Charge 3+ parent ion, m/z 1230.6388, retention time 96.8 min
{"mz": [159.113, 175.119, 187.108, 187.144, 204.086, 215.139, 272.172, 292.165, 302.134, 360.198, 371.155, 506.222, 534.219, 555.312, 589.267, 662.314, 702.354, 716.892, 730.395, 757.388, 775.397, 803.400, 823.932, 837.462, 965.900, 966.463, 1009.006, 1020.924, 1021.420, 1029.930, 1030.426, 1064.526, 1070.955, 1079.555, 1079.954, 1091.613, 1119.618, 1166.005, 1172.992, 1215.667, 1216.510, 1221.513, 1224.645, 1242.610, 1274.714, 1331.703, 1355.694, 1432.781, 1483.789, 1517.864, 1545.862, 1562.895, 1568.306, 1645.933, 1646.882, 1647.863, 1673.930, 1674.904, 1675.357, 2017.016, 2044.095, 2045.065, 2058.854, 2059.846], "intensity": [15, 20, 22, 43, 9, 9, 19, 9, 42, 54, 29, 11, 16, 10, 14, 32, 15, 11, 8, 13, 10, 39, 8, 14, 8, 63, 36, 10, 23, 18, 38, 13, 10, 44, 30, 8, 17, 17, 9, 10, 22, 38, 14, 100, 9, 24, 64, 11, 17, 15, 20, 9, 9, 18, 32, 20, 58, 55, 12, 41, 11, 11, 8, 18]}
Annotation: y1 175.119, a2 187.144, b2 215.139, YK internal 292.165, y3 360.198, PGTD internal 371.155, PGTDY internal 534.219, b5 555.312, y5 589.267, PGTDYK internal 662.314, y6 702.354, b13^2+ 716.892, y7 803.400, y13^2+ 823.932, b15^2+ 837.462, y8 966.463, y17^2+ 1009.006, y18-17^2+ 1064.526, y9 1079.555, y10 1242.610, b11 1274.714, y11 1355.694, b13 1432.781, y12 1483.789, a14 1517.864, b14 1545.862, y27^2+ 1568.306, a15 1645.933, b15 1673.930, y17 2017.016
Top candidate: TIKPDVRSYTITGLQPGTDYKIYLYTLNDNAR (0.99)
Chemical formula: C166H261N43O52
Error: -4.2 ppm
Share of listed intensity explained: 58%
Cleavages seen: 17 of 31
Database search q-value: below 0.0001
Source protein: Fibronectin (FN1, Q28377)
Protein's organism: Equus caballus

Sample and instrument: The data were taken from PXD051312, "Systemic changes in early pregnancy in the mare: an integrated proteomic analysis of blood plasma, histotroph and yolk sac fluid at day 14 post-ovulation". The biological material was derived from Equus caballus. Proteins were digested with trypsin. For these spectra the fragmentation method was HCD.